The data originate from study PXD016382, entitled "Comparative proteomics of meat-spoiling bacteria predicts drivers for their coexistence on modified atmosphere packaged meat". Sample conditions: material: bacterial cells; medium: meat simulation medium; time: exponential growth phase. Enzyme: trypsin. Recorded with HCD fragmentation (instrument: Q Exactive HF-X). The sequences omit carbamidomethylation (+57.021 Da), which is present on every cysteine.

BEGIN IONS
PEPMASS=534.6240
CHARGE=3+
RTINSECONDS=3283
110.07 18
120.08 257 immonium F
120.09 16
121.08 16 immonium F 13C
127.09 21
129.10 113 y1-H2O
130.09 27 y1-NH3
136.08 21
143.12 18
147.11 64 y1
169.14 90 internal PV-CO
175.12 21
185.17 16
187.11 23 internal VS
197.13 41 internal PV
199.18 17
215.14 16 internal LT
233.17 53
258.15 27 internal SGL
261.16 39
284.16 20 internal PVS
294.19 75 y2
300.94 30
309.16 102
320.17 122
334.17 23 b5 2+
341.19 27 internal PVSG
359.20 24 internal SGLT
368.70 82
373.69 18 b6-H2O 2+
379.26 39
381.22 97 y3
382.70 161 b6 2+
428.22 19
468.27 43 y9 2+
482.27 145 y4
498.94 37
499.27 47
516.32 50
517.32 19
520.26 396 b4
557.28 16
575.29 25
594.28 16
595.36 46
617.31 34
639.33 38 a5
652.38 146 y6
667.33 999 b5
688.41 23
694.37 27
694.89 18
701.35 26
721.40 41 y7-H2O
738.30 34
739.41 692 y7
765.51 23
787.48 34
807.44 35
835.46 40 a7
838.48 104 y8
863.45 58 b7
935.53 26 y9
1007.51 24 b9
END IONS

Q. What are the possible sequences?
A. TRFDFPVSGLTSFK
Match confidence: confident, 99%